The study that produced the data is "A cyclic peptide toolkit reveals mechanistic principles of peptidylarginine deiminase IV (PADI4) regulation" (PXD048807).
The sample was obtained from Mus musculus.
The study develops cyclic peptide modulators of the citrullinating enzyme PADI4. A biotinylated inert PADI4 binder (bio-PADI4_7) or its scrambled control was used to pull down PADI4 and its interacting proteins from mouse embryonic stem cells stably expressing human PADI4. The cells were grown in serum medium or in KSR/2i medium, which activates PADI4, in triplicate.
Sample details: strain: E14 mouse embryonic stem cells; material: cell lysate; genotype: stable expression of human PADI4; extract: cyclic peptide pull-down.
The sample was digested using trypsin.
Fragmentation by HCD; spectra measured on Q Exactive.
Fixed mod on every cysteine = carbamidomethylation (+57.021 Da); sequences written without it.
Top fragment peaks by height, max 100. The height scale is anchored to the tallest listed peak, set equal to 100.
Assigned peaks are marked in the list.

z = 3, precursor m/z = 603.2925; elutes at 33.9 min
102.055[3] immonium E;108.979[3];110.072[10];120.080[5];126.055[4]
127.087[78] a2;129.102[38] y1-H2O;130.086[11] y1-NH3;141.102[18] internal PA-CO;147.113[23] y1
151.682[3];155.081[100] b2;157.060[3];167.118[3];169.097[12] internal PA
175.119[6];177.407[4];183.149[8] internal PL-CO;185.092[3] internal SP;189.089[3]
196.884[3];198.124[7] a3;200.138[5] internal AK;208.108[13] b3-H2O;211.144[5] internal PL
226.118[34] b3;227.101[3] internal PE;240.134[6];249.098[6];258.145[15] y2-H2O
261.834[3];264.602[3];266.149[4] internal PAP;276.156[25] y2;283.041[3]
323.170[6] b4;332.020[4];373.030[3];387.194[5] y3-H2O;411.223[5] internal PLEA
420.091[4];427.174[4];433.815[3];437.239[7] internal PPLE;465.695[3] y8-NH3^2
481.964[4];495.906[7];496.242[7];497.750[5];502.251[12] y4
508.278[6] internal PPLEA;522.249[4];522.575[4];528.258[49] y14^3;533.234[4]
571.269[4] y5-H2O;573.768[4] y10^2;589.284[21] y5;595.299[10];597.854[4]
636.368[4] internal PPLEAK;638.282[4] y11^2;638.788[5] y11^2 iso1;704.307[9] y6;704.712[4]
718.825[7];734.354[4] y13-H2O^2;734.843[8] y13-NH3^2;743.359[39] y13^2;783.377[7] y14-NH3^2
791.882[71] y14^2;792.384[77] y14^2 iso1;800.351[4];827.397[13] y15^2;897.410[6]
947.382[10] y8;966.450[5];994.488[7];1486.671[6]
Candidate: GPAPPLEAKNEDSPEEK [99%]
Calculated mass: 1806.8636 Da
Precursor mass error: -4.4 ppm
Share of listed intensity explained: 82%
Measured neutral mass: 1806.856 Da
Stretches of unproven order: G1-P2, P5-L6, A8-K9, N10-E11, P14-E15